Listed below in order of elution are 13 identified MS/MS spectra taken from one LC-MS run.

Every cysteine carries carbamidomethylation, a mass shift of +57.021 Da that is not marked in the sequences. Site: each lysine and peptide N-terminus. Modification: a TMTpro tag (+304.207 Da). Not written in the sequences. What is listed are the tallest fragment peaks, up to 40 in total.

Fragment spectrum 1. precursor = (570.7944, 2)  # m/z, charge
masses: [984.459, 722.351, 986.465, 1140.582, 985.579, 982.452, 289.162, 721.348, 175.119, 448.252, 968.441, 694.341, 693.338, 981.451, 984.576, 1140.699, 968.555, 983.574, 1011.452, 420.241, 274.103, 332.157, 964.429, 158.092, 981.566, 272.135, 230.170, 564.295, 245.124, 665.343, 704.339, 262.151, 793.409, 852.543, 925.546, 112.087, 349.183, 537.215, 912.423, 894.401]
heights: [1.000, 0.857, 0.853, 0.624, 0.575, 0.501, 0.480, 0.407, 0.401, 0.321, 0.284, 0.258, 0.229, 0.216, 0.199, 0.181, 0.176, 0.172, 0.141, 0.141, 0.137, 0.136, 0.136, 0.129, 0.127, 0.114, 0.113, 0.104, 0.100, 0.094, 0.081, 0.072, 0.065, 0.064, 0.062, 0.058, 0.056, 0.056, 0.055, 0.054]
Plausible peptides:
1. DSGEVSSR (99%)
Matched peaks: [(1140.582, "prec"), (721.348, "y7"), (175.119, "y1"), (448.252, "y4"), (693.338, "b4"), (420.241, "b1"), (274.103, "int. SGE"), (332.157, "y3-NH3"), (158.092, "y1-NH3"), (564.295, "b3"), (245.124, "y2-NH3"), (665.343, "a4"), (262.151, "y2"), (112.087, "imm. R-NH3"), (349.183, "y3")]

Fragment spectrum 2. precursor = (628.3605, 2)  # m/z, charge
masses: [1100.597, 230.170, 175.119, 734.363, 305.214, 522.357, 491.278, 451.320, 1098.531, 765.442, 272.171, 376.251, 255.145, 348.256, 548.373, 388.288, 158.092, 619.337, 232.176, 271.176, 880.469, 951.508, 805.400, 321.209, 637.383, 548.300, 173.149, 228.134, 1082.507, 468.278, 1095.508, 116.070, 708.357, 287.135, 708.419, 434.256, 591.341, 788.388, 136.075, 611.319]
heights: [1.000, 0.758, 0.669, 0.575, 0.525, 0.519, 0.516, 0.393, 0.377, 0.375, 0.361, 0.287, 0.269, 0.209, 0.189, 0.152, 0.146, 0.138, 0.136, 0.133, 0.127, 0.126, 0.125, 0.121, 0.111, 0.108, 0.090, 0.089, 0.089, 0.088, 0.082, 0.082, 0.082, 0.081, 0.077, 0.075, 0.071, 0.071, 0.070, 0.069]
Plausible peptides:
1. ADGADAK (99%)
Matched peaks: [(734.363, "b5"), (305.214, "cleaved tag"), (522.357, "y2"), (491.278, "b2"), (451.320, "y1"), (765.442, "y5"), (376.251, "b1"), (348.256, "a1"), (619.337, "b4"), (880.469, "y6"), (805.400, "b6"), (637.383, "y3"), (548.300, "b3"), (708.419, "y4"), (591.341, "a4")]

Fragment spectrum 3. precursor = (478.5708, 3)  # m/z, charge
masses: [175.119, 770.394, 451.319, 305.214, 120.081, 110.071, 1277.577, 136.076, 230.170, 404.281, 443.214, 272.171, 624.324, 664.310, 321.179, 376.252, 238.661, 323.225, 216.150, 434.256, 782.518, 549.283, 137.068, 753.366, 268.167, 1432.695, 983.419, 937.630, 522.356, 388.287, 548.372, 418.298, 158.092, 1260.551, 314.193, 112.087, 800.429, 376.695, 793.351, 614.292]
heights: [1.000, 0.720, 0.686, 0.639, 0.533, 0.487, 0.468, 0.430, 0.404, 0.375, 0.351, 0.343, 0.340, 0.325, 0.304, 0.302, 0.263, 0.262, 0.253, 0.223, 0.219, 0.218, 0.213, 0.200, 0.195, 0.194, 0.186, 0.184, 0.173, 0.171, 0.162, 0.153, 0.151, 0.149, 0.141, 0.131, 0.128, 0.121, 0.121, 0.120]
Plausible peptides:
1. EDDEFYRR (99%)
Matched peaks: [(175.119, "y1"), (770.394, "y5"), (305.214, "cleaved tag"), (120.081, "imm. F"), (136.076, "imm. Y"), (443.214, "y6 2+"), (624.324, "y4-NH3"), (664.310, "b3"), (321.179, "y4 2+"), (434.256, "b1"), (549.283, "b2"), (753.366, "y5-NH3"), (983.419, "y7-NH3"), (158.092, "y1-NH3"), (314.193, "y2-NH3"), (112.087, "imm. R-NH3"), (376.695, "y5-H2O 2+"), (793.351, "b4")]

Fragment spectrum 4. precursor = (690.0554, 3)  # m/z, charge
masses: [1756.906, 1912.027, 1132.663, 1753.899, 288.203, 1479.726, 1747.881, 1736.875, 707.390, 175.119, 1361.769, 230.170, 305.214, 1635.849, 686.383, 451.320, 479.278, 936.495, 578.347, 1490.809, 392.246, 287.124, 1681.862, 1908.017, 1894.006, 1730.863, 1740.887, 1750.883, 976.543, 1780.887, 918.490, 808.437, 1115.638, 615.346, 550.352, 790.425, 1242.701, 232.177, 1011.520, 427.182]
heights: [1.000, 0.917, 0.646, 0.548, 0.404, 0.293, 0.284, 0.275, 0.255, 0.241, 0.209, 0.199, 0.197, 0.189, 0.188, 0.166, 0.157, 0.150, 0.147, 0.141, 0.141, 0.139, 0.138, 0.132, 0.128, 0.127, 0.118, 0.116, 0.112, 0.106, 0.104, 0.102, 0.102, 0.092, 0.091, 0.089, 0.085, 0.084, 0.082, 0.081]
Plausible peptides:
1. SSVETQPAEEVRK (99%)
Matched peaks: [(1132.663, "y7"), (707.390, "b4"), (1361.769, "y9"), (305.214, "cleaved tag"), (451.320, "y1"), (479.278, "b2"), (936.495, "b6"), (578.347, "b3"), (1490.809, "y10"), (392.246, "b1"), (918.490, "b6-H2O"), (808.437, "b5"), (1115.638, "y7-NH3"), (550.352, "a3"), (790.425, "b5-H2O"), (1242.701, "y8-H2O"), (427.182, "int. PAEE")]

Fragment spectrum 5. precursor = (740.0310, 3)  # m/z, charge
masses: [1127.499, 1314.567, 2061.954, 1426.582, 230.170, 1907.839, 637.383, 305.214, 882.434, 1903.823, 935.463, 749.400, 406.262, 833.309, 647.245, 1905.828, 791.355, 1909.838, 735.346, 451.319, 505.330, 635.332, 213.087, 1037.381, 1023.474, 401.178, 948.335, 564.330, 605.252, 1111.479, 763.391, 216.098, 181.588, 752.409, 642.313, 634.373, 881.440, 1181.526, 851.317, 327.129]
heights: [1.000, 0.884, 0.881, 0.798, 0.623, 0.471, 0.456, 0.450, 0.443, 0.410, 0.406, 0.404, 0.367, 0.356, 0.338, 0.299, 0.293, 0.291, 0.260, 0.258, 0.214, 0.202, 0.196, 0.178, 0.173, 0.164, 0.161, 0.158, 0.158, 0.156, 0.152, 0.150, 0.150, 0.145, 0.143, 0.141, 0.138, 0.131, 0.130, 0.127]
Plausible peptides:
1. TVEDADMDREDGEK (99%)
Matched peaks: [(637.383, "y3"), (305.214, "cleaved tag"), (935.463, "b6"), (749.400, "b4"), (406.262, "b1"), (791.355, "b11 2+"), (735.346, "y10 2+"), (451.319, "y1"), (505.330, "b2"), (401.178, "int. DRE"), (752.409, "y4"), (642.313, "y8 2+"), (634.373, "b3"), (1181.526, "b8")]

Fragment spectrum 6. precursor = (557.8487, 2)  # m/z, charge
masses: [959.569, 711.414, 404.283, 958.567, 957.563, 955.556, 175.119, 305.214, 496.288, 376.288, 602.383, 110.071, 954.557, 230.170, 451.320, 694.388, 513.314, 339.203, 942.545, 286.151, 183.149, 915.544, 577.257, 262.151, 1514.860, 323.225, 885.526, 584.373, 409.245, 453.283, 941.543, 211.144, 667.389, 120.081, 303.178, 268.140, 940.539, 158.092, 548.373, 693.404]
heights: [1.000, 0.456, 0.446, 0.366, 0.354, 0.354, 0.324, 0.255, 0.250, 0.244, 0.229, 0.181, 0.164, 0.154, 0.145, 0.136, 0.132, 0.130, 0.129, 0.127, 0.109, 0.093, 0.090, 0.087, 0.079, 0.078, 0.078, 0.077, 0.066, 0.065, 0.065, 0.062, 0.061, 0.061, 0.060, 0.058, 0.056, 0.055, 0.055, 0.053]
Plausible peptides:
1. VPTPIQR (95%)
Matched peaks: [(711.414, "y6"), (404.283, "b1"), (175.119, "y1"), (305.214, "cleaved tag"), (496.288, "y4-NH3"), (376.288, "a1"), (602.383, "b3"), (694.388, "y6-NH3"), (513.314, "y4"), (339.203, "int. PIQ"), (286.151, "y2-NH3"), (584.373, "b3-H2O"), (409.245, "int. PTPI"), (303.178, "y2"), (158.092, "y1-NH3"), (693.404, "y6-H2O")]

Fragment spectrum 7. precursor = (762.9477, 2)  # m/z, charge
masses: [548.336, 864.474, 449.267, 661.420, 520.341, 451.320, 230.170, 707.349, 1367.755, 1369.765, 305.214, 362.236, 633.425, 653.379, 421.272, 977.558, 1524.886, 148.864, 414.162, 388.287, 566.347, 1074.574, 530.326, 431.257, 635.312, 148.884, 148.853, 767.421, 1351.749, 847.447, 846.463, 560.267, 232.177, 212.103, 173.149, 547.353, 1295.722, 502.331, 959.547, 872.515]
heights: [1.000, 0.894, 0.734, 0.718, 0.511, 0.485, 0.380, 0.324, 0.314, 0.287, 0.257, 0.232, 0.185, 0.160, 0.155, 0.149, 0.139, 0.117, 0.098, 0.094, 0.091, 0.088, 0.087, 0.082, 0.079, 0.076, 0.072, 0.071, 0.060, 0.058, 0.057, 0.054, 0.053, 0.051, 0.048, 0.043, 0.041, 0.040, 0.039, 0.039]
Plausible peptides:
1. GSVLPNSDK (99%)
Matched peaks: [(548.336, "b3"), (864.474, "y5"), (449.267, "b2"), (661.420, "b4"), (520.341, "a3"), (451.320, "y1"), (305.214, "cleaved tag"), (362.236, "b1"), (633.425, "a4"), (653.379, "y3"), (421.272, "a2"), (977.558, "y6"), (1524.886, "prec"), (414.162, "int. PNSD"), (566.347, "y2"), (1074.574, "b8"), (530.326, "b3-H2O"), (431.257, "b2-H2O"), (767.421, "y4"), (847.447, "y5-NH3"), (846.463, "y5-H2O"), (212.103, "int. PN"), (959.547, "b7"), (872.515, "b6")]

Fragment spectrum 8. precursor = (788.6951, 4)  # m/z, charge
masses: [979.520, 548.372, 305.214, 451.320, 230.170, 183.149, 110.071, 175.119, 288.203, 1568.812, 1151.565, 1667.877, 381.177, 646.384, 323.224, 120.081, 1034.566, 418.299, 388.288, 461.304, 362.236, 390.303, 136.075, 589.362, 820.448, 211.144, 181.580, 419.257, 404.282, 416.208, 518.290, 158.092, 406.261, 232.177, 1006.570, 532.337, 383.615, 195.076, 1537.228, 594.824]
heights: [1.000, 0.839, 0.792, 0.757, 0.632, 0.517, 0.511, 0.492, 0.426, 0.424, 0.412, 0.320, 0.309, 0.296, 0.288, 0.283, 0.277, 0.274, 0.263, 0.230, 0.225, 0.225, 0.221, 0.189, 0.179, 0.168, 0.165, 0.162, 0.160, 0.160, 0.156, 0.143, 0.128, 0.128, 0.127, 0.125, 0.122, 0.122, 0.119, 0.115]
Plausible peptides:
1. GVQGPPGHPGPPGEVIQPLPIQM(+15.99)PK (90%)
Matched peaks: [(548.372, "y2"), (305.214, "cleaved tag"), (451.320, "y1"), (110.071, "imm. H"), (1568.812, "b14"), (1667.877, "b15"), (381.177, "int. PPGE"), (646.384, "b4"), (1034.566, "b8"), (461.304, "b2"), (362.236, "b1"), (589.362, "b3"), (1006.570, "a8"), (594.824, "b10 2+")]

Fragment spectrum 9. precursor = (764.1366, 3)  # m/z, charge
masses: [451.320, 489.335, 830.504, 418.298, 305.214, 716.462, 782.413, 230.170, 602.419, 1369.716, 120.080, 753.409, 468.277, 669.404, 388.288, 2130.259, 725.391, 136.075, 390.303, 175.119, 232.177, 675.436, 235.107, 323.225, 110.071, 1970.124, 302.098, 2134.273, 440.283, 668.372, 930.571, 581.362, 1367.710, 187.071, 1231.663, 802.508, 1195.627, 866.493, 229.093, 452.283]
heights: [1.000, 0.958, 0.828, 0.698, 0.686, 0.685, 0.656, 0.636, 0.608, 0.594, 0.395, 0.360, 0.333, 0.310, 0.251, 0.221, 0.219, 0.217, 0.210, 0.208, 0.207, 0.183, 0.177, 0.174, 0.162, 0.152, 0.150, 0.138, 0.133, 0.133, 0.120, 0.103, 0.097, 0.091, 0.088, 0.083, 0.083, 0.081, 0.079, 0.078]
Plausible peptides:
1. YLGDLSGGQVLKK (99%)
Matched peaks: [(451.320, "y1"), (305.214, "cleaved tag"), (753.409, "b4"), (468.277, "b1"), (136.075, "imm. Y"), (440.283, "a1"), (581.362, "b2"), (1195.627, "b9"), (866.493, "b5")]

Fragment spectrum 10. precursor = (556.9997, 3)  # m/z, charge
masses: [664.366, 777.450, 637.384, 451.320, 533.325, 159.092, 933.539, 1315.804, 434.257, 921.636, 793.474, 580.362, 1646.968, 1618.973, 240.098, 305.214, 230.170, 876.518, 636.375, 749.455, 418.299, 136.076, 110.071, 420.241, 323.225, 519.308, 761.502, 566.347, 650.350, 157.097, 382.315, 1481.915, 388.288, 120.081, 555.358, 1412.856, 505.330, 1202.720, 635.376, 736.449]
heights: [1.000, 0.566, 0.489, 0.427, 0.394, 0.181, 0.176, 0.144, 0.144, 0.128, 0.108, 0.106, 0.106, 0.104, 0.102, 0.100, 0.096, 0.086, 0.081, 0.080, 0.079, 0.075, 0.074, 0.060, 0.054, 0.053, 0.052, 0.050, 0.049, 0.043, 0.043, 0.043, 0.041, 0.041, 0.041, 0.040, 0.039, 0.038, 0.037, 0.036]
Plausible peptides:
1. EVMIVGVGEK (99%)
Matched peaks: [(664.366, "b3"), (777.450, "b4"), (637.384, "y3"), (451.320, "y1"), (533.325, "b2"), (933.539, "b6"), (434.257, "b1"), (793.474, "y5"), (580.362, "y2"), (305.214, "cleaved tag"), (876.518, "b5"), (636.375, "a3"), (749.455, "a4"), (157.097, "int. VG"), (505.330, "a2"), (736.449, "y4")]

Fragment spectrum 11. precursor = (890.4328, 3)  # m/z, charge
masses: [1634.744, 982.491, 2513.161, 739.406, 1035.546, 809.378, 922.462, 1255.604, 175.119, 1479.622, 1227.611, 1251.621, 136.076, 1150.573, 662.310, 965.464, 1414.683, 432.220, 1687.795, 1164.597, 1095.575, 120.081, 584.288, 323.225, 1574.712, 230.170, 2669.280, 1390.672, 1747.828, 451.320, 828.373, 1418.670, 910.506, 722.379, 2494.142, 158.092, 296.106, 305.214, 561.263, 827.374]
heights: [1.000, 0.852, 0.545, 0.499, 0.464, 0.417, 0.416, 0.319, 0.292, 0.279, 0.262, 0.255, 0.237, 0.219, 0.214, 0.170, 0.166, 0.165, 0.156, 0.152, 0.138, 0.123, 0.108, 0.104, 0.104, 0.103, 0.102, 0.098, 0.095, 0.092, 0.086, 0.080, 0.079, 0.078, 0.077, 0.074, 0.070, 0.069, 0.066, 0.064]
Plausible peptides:
1. RYDQDLCYTDILFTEQER (99%)
Matched peaks: [(1634.744, "b10"), (982.491, "b5"), (739.406, "b3"), (1035.546, "y8"), (809.378, "y6"), (922.462, "y7"), (1255.604, "b7"), (175.119, "y1"), (1227.611, "a7"), (1251.621, "y10"), (136.076, "imm. Y"), (1150.573, "y9"), (662.310, "y5"), (965.464, "b5-NH3"), (1414.683, "y11"), (432.220, "y3"), (1687.795, "y13"), (1095.575, "b6"), (120.081, "imm. F"), (1574.712, "y12"), (2669.280, "prec"), (1390.672, "a8"), (1747.828, "b11"), (1418.670, "b8"), (722.379, "b3-NH3"), (158.092, "y1-NH3"), (305.214, "cleaved tag"), (561.263, "y4")]

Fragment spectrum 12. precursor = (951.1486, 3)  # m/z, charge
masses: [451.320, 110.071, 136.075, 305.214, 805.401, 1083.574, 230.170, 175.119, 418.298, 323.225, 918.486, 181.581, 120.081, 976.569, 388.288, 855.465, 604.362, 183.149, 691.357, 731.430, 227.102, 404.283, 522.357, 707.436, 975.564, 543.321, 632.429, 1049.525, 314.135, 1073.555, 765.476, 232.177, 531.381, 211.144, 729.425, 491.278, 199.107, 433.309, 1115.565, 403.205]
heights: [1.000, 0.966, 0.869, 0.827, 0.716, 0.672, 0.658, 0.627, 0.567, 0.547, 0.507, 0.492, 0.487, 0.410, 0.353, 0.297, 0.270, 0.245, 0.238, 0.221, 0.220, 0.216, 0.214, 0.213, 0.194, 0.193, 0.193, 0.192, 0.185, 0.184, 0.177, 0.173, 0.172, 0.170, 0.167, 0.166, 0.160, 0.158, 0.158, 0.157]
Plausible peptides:
1. ADAENLMYVADPESFEVNTK (90%)
Matched peaks: [(451.320, "y1"), (136.075, "imm. Y"), (305.214, "cleaved tag"), (805.401, "b5"), (918.486, "b6"), (120.081, "imm. F"), (691.357, "b4"), (1049.525, "b7"), (314.135, "int. PES"), (765.476, "y4"), (491.278, "b2"), (433.309, "y1-H2O")]

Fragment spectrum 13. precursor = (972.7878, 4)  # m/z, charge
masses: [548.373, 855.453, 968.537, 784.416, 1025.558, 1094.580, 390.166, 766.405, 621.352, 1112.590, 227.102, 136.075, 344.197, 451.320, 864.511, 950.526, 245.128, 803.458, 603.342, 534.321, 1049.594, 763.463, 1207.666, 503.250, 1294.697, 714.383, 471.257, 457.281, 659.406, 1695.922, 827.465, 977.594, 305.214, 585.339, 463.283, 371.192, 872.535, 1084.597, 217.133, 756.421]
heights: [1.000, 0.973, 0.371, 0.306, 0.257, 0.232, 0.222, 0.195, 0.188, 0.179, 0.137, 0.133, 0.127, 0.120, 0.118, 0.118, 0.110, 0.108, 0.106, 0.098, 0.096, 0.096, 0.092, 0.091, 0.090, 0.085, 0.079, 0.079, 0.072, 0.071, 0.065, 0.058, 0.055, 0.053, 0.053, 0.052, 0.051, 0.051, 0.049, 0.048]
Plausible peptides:
1. SAASYALGSISVGNLPEYLPFVLQEITSQPK (90%)
Matched peaks: [(548.373, "y2"), (855.453, "b6"), (968.537, "b7"), (784.416, "b5"), (1025.558, "b8"), (1094.580, "b9-H2O"), (390.166, "int. PEY"), (766.405, "b5-H2O"), (621.352, "b4"), (1112.590, "b9"), (227.102, "int. PE"), (136.075, "imm. Y"), (344.197, "int. PFV"), (451.320, "y1"), (864.511, "y5"), (950.526, "b7-H2O"), (245.128, "int. PF"), (603.342, "b4-H2O"), (534.321, "b3"), (763.463, "y4"), (1207.666, "b10-H2O"), (503.250, "int. LPEY"), (1294.697, "b11-H2O"), (714.383, "int. PFVLQE"), (457.281, "int. LPFV"), (659.406, "y3-NH3"), (1695.922, "b15"), (977.594, "y6"), (305.214, "cleaved tag"), (585.339, "int. PFVLQ"), (463.283, "b2"), (371.192, "int. LQE"), (1084.597, "a9"), (217.133, "int. PF-CO"), (756.421, "a5")]

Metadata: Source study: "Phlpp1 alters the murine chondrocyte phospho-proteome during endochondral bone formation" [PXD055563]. Species of origin: Mus musculus. The proteins were cleaved with trypsin. For these measurements the instrument was Orbitrap Fusion Lumos.